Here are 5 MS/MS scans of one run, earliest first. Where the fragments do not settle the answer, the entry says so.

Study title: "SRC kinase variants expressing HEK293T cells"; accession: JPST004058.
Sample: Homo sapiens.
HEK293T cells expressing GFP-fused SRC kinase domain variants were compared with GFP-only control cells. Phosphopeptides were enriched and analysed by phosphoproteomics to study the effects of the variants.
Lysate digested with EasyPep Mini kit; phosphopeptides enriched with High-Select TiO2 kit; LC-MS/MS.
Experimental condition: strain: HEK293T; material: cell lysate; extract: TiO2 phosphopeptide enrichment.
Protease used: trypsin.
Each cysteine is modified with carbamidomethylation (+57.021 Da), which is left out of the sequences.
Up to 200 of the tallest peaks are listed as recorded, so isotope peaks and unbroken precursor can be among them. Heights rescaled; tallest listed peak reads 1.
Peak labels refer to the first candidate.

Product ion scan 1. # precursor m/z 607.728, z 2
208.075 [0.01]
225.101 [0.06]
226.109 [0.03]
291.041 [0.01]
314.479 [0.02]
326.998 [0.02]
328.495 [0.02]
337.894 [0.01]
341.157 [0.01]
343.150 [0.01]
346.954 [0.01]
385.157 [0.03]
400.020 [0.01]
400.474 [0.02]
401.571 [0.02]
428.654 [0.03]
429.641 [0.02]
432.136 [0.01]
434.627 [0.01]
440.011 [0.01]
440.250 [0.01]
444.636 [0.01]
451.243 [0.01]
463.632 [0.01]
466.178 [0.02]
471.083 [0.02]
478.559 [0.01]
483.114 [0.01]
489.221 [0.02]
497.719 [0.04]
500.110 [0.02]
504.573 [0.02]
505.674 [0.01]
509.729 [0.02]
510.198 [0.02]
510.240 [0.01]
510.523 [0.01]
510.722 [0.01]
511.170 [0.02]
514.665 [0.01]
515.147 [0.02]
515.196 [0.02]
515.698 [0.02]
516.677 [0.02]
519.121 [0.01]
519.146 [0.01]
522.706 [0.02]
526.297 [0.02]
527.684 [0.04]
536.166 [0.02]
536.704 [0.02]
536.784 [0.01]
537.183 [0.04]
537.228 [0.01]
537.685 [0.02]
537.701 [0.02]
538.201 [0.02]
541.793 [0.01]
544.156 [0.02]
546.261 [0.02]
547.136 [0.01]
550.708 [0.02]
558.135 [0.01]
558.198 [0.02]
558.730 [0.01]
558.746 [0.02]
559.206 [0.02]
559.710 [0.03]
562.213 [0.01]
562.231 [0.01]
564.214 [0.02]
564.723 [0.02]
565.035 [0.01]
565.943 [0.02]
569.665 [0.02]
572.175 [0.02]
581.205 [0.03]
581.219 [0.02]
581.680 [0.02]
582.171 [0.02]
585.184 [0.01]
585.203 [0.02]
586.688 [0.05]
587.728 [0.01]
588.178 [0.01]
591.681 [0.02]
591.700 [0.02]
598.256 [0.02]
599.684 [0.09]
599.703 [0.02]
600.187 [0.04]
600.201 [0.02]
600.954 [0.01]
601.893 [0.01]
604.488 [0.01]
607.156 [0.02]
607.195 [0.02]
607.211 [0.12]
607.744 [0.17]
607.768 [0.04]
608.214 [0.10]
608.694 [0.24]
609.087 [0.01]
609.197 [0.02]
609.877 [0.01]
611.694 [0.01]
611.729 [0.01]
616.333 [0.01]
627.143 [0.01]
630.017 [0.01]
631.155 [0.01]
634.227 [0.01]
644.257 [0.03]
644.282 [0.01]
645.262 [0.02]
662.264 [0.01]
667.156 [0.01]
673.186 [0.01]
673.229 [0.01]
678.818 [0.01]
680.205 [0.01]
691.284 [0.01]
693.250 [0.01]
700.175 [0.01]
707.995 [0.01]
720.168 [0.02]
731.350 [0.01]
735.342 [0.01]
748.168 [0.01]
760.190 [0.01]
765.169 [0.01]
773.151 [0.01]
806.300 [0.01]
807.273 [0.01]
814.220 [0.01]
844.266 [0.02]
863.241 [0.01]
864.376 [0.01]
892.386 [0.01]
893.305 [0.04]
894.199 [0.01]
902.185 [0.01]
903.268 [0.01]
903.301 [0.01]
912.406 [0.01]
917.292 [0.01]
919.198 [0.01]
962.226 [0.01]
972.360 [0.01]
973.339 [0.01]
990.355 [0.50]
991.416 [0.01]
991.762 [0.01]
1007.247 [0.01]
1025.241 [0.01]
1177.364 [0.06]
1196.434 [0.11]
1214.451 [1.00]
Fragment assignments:
ion	m/z
y4	562.213
y7	893.305
y8	990.355
y9++	564.214
b2	225.101
y5-H2O	673.229
y8-H2O	972.360
y8-NH3	973.339
precursor-H3PO4++	558.746
precursor	1214.451
Peptide call: SHPSDESGY(+79.97)R (very likely)
Mods: phosphorylation on Y9 | Residues the ladder does not order: S4-E6, S7-R10

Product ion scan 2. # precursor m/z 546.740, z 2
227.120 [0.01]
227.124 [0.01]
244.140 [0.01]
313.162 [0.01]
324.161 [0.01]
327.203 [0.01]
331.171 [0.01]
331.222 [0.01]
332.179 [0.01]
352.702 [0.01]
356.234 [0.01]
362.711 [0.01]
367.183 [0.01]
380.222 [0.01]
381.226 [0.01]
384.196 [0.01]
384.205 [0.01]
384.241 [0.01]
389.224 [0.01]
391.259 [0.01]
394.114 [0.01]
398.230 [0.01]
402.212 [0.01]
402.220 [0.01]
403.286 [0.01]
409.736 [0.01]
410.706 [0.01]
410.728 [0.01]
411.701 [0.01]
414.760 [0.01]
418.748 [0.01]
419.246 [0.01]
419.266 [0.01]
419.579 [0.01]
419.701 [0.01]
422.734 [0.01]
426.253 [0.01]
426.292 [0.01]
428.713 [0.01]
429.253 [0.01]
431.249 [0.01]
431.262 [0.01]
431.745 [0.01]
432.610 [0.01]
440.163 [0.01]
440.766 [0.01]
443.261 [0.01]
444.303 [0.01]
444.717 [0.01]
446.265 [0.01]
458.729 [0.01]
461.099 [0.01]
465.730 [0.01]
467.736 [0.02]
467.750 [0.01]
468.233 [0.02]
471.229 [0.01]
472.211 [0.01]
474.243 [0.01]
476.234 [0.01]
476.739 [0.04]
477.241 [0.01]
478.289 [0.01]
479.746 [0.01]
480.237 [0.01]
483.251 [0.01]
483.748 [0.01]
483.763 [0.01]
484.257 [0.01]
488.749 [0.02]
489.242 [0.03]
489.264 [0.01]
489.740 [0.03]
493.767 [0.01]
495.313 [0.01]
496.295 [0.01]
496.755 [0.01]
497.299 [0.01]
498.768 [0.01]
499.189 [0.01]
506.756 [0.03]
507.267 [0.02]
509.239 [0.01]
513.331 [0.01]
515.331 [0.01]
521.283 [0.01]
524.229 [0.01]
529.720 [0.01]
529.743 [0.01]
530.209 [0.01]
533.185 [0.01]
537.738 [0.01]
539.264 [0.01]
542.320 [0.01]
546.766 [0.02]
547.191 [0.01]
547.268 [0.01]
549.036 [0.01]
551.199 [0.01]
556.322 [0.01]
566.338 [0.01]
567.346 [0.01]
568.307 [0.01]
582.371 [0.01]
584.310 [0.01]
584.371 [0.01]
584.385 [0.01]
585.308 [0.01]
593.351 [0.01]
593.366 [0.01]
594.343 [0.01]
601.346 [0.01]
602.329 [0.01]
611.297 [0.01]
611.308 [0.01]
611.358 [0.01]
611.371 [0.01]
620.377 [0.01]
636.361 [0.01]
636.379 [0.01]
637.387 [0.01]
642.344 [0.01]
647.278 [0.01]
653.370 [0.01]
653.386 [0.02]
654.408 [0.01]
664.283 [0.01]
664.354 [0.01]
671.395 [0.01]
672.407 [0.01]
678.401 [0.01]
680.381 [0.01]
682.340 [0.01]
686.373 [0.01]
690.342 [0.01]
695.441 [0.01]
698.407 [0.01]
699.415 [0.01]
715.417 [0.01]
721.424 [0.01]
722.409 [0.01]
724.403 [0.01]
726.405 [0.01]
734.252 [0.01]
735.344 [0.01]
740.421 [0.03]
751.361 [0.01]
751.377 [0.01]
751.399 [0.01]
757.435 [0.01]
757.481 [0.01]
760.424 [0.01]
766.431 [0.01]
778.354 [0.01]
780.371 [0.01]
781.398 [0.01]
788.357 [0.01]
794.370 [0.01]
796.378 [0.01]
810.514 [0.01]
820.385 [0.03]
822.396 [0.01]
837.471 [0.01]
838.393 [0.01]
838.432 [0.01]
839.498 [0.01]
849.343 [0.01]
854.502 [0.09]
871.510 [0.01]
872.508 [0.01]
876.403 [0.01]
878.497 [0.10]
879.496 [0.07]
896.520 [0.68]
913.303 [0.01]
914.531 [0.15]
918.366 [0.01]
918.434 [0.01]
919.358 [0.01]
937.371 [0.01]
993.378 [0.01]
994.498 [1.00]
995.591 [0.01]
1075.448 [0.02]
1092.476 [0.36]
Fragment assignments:
ion	m/z
y2	331.222
y3	444.303
y4	611.308
y5	682.340
b7	918.366
y3-H2O	426.292
y4-H3PO4	513.331
y5-H3PO4	584.371
y6-H3PO4	671.395
y6-H2O	751.361
b3-H3PO4	313.162
b3-NH3	394.114
b4-H3PO4	384.196
b5-H3PO4	551.199
b6-H3PO4	664.283
b7-H3PO4	820.385
precursor-H2O++	537.738
precursor	1092.476
Peptide call: S(+79.97)RSAS(+79.97)LRR (long shot); S(+79.97)RS(+79.97)ASLRR (long shot); SRS(+79.97)AS(+79.97)LRR (long shot)

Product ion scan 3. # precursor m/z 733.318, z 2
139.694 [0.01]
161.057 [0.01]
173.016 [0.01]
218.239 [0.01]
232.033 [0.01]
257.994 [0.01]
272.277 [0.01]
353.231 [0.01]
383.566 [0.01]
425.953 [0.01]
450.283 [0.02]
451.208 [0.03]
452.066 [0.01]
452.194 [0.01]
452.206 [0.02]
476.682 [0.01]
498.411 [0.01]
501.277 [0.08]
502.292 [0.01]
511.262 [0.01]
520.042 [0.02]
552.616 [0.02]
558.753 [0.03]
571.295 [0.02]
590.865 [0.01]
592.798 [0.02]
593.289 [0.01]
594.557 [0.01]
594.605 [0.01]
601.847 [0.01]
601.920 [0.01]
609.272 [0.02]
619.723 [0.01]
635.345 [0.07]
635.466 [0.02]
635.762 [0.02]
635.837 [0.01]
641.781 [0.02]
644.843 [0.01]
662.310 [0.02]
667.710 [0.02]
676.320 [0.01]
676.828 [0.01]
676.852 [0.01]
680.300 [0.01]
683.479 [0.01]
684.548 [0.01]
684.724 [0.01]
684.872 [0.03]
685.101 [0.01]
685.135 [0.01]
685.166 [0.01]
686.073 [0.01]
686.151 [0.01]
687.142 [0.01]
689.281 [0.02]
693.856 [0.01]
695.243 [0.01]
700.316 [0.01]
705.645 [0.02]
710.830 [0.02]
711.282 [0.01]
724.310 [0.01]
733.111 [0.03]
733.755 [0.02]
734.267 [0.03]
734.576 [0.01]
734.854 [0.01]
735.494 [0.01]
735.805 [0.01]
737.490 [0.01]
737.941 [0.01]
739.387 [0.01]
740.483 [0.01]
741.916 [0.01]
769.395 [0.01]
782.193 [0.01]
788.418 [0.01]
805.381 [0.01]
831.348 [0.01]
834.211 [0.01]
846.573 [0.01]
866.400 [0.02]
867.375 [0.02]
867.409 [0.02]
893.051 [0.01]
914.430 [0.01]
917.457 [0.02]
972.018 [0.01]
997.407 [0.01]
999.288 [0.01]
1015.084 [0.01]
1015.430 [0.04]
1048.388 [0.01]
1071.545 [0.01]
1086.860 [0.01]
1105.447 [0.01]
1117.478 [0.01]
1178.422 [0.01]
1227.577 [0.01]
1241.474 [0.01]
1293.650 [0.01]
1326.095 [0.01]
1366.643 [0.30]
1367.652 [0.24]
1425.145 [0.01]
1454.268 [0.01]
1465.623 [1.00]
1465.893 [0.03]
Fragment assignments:
ion	m/z
y4	501.277
y6	831.348
y8	1015.430
b3	451.208
y8-H3PO4	917.457
y8-H2O	997.407
y9-H2O	1178.422
b3-H3PO4	353.231
b4-H3PO4	450.283
b7-H3PO4	867.375
precursor-H2O++	724.310
precursor	1465.623
Peptide call: IRT(+79.97)PSYS(+79.97)PTQR (toss-up); IRT(+79.97)PSY(+79.97)SPTQR (long shot); IRT(+79.97)PS(+79.97)YSPTQR (long shot)

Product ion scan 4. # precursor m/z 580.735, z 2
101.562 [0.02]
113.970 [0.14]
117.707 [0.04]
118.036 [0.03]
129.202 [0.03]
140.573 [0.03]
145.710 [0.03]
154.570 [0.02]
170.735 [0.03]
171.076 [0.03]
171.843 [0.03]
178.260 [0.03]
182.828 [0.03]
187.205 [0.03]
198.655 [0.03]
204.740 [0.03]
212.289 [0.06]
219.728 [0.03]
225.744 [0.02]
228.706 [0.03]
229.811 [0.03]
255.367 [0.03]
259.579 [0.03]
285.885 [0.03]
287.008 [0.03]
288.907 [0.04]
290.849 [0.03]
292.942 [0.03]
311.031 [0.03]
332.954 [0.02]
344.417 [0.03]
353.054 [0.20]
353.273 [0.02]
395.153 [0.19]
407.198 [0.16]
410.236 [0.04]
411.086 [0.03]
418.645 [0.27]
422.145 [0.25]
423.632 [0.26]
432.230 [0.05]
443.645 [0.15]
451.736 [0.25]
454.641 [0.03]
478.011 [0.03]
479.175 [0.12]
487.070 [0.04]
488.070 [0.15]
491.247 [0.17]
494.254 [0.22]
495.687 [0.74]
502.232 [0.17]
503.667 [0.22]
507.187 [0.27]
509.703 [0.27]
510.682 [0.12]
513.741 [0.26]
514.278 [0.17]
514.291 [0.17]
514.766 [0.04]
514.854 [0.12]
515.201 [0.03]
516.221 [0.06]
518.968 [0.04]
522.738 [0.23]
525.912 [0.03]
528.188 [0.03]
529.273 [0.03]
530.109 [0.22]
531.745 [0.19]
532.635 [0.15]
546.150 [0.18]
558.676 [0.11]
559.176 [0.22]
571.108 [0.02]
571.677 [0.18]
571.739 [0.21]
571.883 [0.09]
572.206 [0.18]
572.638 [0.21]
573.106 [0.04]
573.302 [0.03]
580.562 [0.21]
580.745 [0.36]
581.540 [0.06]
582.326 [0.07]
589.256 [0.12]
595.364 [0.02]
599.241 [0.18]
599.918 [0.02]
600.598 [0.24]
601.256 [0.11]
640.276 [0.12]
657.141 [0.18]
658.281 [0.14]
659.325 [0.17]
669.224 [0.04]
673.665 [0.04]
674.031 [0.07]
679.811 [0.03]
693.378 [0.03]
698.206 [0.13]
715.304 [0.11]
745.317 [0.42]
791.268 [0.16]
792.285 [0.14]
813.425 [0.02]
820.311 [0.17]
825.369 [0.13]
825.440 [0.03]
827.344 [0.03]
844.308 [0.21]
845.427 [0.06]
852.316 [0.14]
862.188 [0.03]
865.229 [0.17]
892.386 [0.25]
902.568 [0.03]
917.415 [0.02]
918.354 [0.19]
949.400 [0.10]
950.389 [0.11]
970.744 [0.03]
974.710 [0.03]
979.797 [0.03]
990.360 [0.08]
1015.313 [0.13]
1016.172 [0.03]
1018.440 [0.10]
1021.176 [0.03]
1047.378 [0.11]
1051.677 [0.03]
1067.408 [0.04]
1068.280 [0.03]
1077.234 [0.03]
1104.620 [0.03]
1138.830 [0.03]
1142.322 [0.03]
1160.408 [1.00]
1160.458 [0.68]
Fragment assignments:
ion	m/z
y4	502.232
y5	589.256
y7++	422.145
y8	990.360
y8++	495.687
y9	1047.378
b5	572.206
y6-H3PO4	658.281
y7-H3PO4	745.317
y8-H3PO4	892.386
y9-H3PO4	949.400
precursor-H3PO4++	531.745
precursor-H2O++	571.739
precursor	1160.458
Peptide call: LGFSS(+79.97)SDPDR (likely); LGFSSS(+79.97)DPDR (long shot); LGFS(+79.97)SSDPDR (long shot)

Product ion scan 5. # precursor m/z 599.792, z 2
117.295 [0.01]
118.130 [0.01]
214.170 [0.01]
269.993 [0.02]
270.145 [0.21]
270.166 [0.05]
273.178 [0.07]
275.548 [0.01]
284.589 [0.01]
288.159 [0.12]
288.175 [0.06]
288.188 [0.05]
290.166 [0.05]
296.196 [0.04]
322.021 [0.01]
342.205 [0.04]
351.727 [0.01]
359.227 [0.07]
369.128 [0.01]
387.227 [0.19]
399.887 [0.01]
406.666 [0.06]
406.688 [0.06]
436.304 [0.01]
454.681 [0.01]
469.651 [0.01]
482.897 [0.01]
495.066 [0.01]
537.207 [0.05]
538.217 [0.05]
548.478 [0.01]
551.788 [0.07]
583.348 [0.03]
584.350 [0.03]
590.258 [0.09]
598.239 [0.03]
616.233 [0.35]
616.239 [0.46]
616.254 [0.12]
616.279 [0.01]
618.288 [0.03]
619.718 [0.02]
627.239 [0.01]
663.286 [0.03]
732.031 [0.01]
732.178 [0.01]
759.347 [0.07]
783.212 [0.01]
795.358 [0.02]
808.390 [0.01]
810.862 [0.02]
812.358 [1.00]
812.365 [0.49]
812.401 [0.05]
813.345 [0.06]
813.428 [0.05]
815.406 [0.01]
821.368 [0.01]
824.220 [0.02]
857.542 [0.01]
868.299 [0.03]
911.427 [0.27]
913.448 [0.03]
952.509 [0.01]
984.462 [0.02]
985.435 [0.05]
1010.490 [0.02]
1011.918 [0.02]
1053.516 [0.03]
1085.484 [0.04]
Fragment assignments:
ion	m/z
y4	616.239
y6	812.358
y6++	406.688
y7	911.427
y8	1010.490
b3	288.159
b4	387.227
b6	583.348
b3-H2O	270.145
a4	359.227
internal VVP	296.196
Peptide call: STVVPVPY(+79.97)EK (very likely)
Mods: phosphorylation on Y8 | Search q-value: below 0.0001 | Residues the ladder does not order: S1-T2, P5-V6, P7-K10